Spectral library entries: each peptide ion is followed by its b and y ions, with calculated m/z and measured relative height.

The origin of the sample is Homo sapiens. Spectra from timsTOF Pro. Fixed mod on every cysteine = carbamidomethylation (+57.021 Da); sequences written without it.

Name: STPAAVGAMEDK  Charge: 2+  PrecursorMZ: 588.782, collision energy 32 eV
262.140 45 y2
286.140 39 b3
391.182 40 y3
428.214 29 b5
522.223 30 y4
527.282 34 b6
593.260 26 y5
650.281 100 y6
749.350 23 y7
786.381 37 b9
820.387 83 y8
891.424 59 y9
988.477 46 y10

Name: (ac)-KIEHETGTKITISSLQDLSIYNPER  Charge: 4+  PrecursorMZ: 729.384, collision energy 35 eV
396.206 58 y6++
419.209 91 b7++
439.722 78 y7++
496.264 85 y8++
533.780 77 b9++
740.904 84 b13++
780.389 50 b6
878.437 100 y7
962.505 63 b17++
991.521 55 y8

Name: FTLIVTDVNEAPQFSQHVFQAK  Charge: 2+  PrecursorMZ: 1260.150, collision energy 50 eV
362.207 68 b3
475.292 70 b4
574.360 55 b5
592.345 65 y5
675.408 100 b6
729.404 57 y6
790.435 85 b7
857.463 80 y7
889.503 62 b8
944.495 58 y8
1091.563 59 y9
1132.589 42 b10
1316.675 58 y11
1516.754 56 y13
1575.805 53 b14

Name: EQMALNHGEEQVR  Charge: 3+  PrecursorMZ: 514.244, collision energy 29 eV
402.246 92 y3
427.709 53 y7++
531.289 100 y4
576.791 55 y10++
642.312 51 y11++
660.331 61 y5
717.353 55 y6
854.411 78 y7
968.454 70 y8
1081.538 42 y9

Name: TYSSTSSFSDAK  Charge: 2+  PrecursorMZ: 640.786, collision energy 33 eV
218.150 93 y2
265.118 100 b2
420.209 88 y4
654.309 79 y6
741.341 84 y7
842.389 63 y8
861.362 48 b8
929.421 89 y9
1016.453 42 y10

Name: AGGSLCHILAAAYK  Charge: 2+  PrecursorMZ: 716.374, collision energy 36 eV
310.176 56 y2
452.250 84 y4
523.287 49 y5
636.372 61 y6
683.293 80 b7
749.456 78 y7
796.377 64 b8
886.515 86 y8
909.461 82 b9
980.498 100 b10
1046.545 36 y9
1051.535 49 b11
1122.572 24 b12

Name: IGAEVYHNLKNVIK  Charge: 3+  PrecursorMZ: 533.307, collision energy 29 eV
470.261 84 b5
473.308 63 y4
564.830 61 y9++
601.403 93 y5
614.364 57 y10++
620.328 72 b11++
678.885 55 y11++
714.404 46 y12++
714.487 31 y6
742.915 100 y13++
770.383 35 b7
828.530 38 y7
884.426 22 b8
965.589 43 y8
1128.652 67 y9

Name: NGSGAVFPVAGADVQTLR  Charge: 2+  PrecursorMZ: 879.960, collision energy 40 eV
387.162 8 b5
486.231 89 b6
616.378 56 y5
633.299 57 b7
730.352 86 b8
802.442 64 y7
859.463 61 y8
900.457 60 b10
930.500 58 y9
957.479 100 b11
1029.569 56 y10
1126.621 59 y11
1273.690 11 y12

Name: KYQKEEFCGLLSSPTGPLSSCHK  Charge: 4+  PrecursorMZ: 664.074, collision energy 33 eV
414.705 77 y7++
443.216 46 y8++
477.240 45 b7++
531.234 36 y4
542.266 55 y10++
548.319 31 b4
585.766 63 b9++
585.782 100 y11++
618.266 20 y5
642.308 63 b10++
677.362 58 b5
698.850 48 b11++
731.350 37 y6
770.893 51 y15++
806.404 23 b6
828.403 32 y7
885.425 24 y8
913.443 49 b16++
986.472 72 y9
1083.525 35 y10

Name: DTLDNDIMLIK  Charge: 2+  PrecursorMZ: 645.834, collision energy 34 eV
373.281 100 y3
504.321 58 y4
617.405 49 y5
732.432 64 y6
846.475 39 y7
961.502 24 y8
1074.586 66 y9

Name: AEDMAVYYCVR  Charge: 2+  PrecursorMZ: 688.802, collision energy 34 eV
434.218 65 y3
447.154 100 b4
597.281 96 y4
617.260 74 b6
760.345 84 y5
859.413 77 y6
930.450 97 y7

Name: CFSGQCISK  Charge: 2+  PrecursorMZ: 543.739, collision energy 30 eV
347.229 57 y3
452.160 83 b4
507.260 69 y4
692.340 100 y6
779.372 83 y7
926.440 56 y8